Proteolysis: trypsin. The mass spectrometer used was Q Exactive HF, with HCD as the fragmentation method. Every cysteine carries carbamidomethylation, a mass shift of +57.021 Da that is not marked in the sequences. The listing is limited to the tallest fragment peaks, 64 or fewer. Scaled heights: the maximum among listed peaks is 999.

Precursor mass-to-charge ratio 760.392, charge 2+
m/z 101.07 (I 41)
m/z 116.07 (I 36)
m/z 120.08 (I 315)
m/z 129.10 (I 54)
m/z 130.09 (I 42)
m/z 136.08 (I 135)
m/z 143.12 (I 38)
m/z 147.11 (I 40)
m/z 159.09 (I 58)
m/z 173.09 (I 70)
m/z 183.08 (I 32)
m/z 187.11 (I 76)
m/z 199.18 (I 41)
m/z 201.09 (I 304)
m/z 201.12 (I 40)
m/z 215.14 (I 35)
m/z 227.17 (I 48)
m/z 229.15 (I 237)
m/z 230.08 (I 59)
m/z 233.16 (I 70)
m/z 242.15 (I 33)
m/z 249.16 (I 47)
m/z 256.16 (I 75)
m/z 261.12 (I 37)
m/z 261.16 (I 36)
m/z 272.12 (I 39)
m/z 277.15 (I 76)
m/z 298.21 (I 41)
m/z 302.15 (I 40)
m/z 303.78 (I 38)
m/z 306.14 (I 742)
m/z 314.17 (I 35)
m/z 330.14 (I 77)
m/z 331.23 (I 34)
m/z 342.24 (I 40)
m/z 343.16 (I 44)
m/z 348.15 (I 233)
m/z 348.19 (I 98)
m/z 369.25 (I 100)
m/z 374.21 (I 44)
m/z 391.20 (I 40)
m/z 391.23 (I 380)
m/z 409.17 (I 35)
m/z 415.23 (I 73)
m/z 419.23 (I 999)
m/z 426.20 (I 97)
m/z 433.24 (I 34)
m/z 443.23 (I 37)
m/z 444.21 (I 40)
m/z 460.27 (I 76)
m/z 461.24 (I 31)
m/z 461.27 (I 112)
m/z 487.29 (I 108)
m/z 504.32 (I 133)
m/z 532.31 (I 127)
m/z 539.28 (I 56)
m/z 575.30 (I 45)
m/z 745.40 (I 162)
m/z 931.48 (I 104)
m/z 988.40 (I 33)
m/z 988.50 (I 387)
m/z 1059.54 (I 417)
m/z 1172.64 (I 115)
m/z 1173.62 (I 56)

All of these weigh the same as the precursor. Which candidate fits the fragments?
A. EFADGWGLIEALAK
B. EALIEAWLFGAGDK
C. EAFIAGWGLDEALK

Answer C: EAFIAGWGLDEALK. Per candidate, the matched b and y ions number 4 for A, 3 for B and 12 for C.

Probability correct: 0.99
Annotated peaks: 1059.54 [y10], 988.50 [y9], 120.08 [Imm-F], 201.09 [b2], 348.15 [b3], 745.40 [y7], 1172.64 [y11], 931.48 [y8], 330.14 [b3-18], 460.27 [y4], 173.09 [a2], 159.09 [Imm-W], 129.10 [y1-18], 575.30 [y5], 130.09 [y1-17], 147.11 [y1], 443.23 [b4-18], 314.17 [int(EAL)], 433.24 [a4], 331.23 [y3], 242.15 [int(IAG)], 183.08 [b2-18], 461.24 [b4]